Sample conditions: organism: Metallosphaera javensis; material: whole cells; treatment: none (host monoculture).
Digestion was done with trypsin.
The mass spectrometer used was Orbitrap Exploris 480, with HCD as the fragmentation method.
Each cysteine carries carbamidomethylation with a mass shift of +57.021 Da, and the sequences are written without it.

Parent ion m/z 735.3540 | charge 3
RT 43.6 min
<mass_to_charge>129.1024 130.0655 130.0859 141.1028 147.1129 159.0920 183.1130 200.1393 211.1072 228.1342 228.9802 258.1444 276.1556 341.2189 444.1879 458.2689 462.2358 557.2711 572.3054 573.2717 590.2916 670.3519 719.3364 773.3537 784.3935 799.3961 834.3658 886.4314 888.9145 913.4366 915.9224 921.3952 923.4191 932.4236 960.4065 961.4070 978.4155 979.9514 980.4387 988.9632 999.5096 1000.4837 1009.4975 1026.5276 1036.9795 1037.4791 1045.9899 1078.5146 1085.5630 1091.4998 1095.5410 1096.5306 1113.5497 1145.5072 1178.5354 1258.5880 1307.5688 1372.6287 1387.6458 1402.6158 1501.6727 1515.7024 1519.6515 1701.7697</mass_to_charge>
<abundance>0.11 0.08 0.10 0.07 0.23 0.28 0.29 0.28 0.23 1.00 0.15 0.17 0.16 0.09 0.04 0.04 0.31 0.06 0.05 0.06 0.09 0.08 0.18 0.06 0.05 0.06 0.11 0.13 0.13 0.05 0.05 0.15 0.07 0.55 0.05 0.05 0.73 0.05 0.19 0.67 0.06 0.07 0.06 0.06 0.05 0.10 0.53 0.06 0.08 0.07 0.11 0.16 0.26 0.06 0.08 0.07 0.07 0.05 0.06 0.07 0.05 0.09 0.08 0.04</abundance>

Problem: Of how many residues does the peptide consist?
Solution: It contains 19 residues.

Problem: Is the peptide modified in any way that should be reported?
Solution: The answer is no.

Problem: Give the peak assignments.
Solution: 147.1129 (y1), 276.1556 (y2), 462.2358 (y3), 590.2916 (y4), 719.3364 (y5), 834.3658 (y6), 921.3952 (y7), 978.4155 (y8), 1091.4998 (y9), 1178.5354 (y10), 1307.5688 (y11), 1519.6515 (y13), 888.9145 (y15++), 932.4236 (y16++), 988.9632 (y17++), 1045.9899 (y18++), 228.1342 (b2), 341.2189 (b3), 1026.5276 (b9), 1113.5497 (b10), 129.1024 (y1-H2O), 130.0859 (y1-NH3), 258.1444 (y2-H2O), 573.2717 (y4-NH3), 960.4065 (y8-H2O), 923.4191 (y16-H2O++), 979.9514 (y17-H2O++), 1036.9795 (y18-H2O++), 1037.4791 (y18-NH3++), 211.1072 (b2-NH3), 1009.4975 (b9-NH3), 1095.5410 (b10-H2O), 1096.5306 (b10-NH3), 200.1393 (a2), 1085.5630 (a10), 444.1879 (int(EQW)), 458.2689 (int(LSTR)), 159.0920 (immonium W), 961.4070 (y8-H2O 13C)

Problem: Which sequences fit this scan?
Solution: INLSTRPDESIGSDEQWEK
Probability correct: 99%
Next best: nothing close

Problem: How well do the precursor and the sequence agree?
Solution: Error +0.4 ppm vs. calculated m/z 735.3537.